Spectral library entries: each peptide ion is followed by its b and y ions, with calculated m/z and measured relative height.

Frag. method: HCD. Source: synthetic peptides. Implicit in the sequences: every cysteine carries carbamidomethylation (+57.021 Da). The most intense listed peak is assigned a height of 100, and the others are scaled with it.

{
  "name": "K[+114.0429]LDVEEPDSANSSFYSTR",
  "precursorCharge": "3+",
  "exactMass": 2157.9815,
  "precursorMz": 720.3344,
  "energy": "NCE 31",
  "peakList": [[1331.586, 6, "y12"], [1234.533, 8, "y11"], [1198.559, 12, "b10"], [1127.521, 7, "b9"], [1119.506, 17, "y10"], [1040.490, 12, "b8"], [1032.474, 19, "y9"], [961.437, 91, "y8"], [847.394, 85, "y7"], [828.410, 100, "b6"], [760.362, 79, "y6"], [699.367, 34, "b5"], [673.330, 65, "y5"], [666.297, 32, "y12++"], [570.325, 28, "b4"], [564.264, 8, "b9++"], [526.262, 67, "y4"], [520.748, 4, "b8++"], [471.256, 20, "b3"], [363.199, 39, "y3"], [356.229, 18, "b2"], [276.167, 7, "y2"], [175.119, 18, "y1"]]
}

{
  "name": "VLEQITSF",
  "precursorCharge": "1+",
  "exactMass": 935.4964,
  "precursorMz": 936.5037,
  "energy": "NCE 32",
  "peakList": [[684.393, 9, "b6"], [595.309, 5, "y5"], [583.345, 30, "b5"], [470.261, 100, "b4"], [467.250, 5, "y4"], [354.166, 11, "y3"], [342.202, 48, "b3"], [253.118, 16, "y2"], [213.160, 80, "b2"], [166.086, 6, "y1"]]
}

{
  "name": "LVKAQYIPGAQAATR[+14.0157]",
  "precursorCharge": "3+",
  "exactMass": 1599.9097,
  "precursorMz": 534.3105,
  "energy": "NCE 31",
  "peakList": [[1041.609, 1, "b10"], [816.498, 13, "b7"], [785.426, 100, "y8"], [703.414, 38, "b6"], [688.374, 23, "y7"], [631.352, 8, "y6"], [560.315, 14, "y5"], [540.350, 8, "b5"], [432.257, 16, "y4"], [412.292, 2, "b4"], [393.217, 67, "y8++"], [361.219, 8, "y3"], [352.211, 4, "b6++"], [290.182, 2, "y2"], [213.160, 3, "b2"], [189.135, 5, "y1"]]
}

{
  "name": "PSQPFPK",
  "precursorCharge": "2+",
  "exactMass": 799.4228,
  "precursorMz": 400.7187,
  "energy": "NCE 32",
  "peakList": [[703.377, 38, "y6"], [557.272, 5, "b5"], [488.287, 25, "y4"], [410.203, 10, "b4"], [391.234, 8, "y3"], [313.151, 21, "b3"], [244.166, 100, "y2"], [185.092, 13, "b2"], [147.113, 23, "y1"]]
}

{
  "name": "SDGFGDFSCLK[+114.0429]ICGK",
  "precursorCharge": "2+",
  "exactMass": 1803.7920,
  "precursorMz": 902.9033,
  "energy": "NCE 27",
  "peakList": [[1601.672, 7, "b13"], [1441.642, 20, "b12"], [1398.650, 73, "y11"], [1341.629, 28, "y10"], [1328.558, 20, "b11"], [1226.602, 59, "y9"], [1086.420, 7, "b10"], [1079.534, 100, "y8"], [992.502, 49, "y7"], [973.336, 4, "b9"], [859.387, 8, "y14++"], [832.471, 27, "y6"], [813.305, 7, "b8"], [801.874, 50, "y13++"], [773.363, 24, "y12++"], [726.273, 13, "b7"], [719.387, 55, "y5"], [699.829, 27, "y11++"], [671.318, 5, "y10++"], [613.805, 9, "y9++"], [579.205, 18, "b6"], [540.270, 5, "y8++"], [477.249, 70, "y4"], [464.178, 5, "b5"], [407.156, 13, "b4"], [364.165, 100, "y3"], [260.088, 38, "b3"], [204.134, 36, "y2"], [203.066, 9, "b2"], [147.113, 7, "y1"]]
}

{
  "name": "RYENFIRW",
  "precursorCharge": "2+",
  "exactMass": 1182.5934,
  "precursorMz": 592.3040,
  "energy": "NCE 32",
  "peakList": [[1027.500, 47, "y7"], [864.436, 33, "y6"], [823.410, 62, "b6"], [735.394, 34, "y5"], [710.326, 100, "b5"], [621.351, 12, "y4"], [563.257, 58, "b4"], [490.259, 82, "b7++"], [474.282, 7, "y3"], [449.214, 22, "b3"], [361.198, 13, "y2"], [320.172, 6, "b2"], [205.097, 34, "y1"]]
}